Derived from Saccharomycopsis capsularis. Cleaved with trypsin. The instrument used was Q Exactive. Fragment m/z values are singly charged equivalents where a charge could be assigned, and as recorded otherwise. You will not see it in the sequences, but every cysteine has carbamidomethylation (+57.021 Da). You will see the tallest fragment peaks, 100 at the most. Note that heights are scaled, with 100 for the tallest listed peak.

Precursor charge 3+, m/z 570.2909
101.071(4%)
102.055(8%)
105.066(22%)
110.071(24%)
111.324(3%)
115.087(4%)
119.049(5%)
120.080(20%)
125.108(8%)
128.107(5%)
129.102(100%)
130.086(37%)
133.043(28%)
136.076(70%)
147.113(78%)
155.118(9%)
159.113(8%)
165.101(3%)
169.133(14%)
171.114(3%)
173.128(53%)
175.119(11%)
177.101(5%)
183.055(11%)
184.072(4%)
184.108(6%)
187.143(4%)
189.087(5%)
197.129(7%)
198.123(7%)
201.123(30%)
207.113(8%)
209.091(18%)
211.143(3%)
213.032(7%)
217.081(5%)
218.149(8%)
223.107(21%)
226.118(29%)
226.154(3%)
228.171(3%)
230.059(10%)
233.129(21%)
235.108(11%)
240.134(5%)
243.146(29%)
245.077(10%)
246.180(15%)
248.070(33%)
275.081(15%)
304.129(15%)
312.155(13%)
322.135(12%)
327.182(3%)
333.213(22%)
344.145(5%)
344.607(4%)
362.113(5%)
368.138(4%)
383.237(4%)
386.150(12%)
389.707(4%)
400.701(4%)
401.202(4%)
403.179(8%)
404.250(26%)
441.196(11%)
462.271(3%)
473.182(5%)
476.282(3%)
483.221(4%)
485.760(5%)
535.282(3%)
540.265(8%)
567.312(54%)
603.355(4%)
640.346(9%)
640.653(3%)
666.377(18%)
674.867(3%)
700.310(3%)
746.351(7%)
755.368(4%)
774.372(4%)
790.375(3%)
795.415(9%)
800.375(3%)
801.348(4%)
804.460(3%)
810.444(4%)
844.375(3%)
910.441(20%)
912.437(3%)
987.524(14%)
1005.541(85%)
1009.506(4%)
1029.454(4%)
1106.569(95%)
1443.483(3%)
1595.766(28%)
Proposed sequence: LSCNKPVDEVYASVK
Probability: 0.99
PTMs: only the fixed ones
Elemental formula: C74H121N19O25S
Calculated mass: 1707.8502 Da
Bonds covered: 13 of 14
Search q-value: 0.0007
Protein match: Uridylate kinase (URA6, A0AAV5QIC6)
Residues: 265-279
Observed mass: 1707.851 Da
Annotated peaks:
102.055,E immonium
129.102,y1-H2O+
130.086,y1-NH3+
133.043,C(cam) immonium
136.076,Y immonium
147.113,y1+
169.133,int PV-CO
173.128,a2+
197.129,int PV
201.123,b2+
207.113,int YA-CO
217.081,int DE-CO
226.154,int KP
228.171,y2-H2O+
230.059,int SC-H2O
235.108,int YA
243.146,int NK
245.077,int DE
246.180,y2+
248.070,int SC
275.081,int CN
312.155,int PVD
333.213,y3+
344.145,int VDE
362.113,int SCN
389.707,y7-NH3++
404.250,y4+
441.196,int PVDE
540.265,int PVDEV
567.312,y5+
666.377,y6+
674.867,y12++
746.351,y13-NH3++
795.415,y7+
910.441,y8+
1009.506,y9+
1106.569,y10+
1595.766,y14+